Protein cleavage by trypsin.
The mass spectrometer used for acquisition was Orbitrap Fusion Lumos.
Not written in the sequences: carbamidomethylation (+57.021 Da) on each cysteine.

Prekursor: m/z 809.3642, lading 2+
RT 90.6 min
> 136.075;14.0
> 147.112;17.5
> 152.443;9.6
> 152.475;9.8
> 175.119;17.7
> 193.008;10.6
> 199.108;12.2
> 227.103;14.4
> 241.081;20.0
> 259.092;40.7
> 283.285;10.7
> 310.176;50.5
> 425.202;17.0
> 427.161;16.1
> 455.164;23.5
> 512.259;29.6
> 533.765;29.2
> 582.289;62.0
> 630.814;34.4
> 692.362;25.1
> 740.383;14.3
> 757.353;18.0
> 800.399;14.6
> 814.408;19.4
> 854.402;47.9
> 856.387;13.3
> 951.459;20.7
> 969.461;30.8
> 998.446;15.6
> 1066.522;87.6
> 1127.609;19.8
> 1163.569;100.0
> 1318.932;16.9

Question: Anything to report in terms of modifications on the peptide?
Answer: Yes, cyclisation to pyroglutamate on the N-terminus.

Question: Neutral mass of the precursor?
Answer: By the relation M = (m/z − 1.00728) × 2, M is 1616.714 Da.

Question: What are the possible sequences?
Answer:
1. [Gln->pyro-Glu]-QDMPPPGGYGPIDYK | 99%

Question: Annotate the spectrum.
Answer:
immonium Y 136.075
y(1) 147.112
y(2) 310.176
y(3) 425.202
a(4) 427.161
b(4) 455.164
y(10)^2 533.765
y(11)^2 582.289
y(12)^2 630.814
y(6) 692.362
y(9)-H2O 951.459
y(9) 969.461
y(10) 1066.522
y(11) 1163.569